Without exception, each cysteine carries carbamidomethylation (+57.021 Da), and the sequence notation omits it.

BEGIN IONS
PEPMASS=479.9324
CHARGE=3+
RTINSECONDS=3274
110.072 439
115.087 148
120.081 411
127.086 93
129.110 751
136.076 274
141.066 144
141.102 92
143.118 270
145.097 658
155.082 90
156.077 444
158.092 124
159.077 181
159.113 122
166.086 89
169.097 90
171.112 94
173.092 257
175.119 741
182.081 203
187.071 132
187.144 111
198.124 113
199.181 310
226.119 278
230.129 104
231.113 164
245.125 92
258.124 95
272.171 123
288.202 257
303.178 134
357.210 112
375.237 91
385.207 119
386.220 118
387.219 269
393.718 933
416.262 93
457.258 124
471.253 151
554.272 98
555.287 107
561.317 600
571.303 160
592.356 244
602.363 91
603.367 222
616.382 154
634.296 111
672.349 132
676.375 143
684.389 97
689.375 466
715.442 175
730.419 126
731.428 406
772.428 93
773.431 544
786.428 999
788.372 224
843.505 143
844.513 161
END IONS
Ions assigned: [(175.12, "y1 +R"), (303.18, "y3 +AG"), (416.26, "y4 +I"), (616.38, "y6 +SI"), (715.44, "y7 +V"), (843.51, "y8 +Q"), (158.09, "y1-NH3"), (187.14, "a2"), (110.07, "imm H")]
Proposed peptide: ITENHQVSIIAGR
Conf.: 0.85
Competing matches: none found
Modifications: none
Error: +1.2 ppm
Matched intensity: 14%
From protein: Teneurin-2 (TENM2, Q9NT68)
Taxon: Homo sapiens
Precursor neutral mass: 1436.775 Da
Order taken from the database: I1-H5, S8-I9, A11-G12

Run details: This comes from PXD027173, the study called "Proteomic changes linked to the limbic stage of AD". Sample: Homo sapiens. Experimental condition: material: brain tissue, entorhinal cortex; clinical group: Alzheimer's disease (Braak stage III-IV); extract: NAS-d3 chemical acetylation, unenriched peptides (global proteome and acetylome). The enzyme used for digestion was trypsin. Instrument = Q Exactive HF; fragmentation = HCD.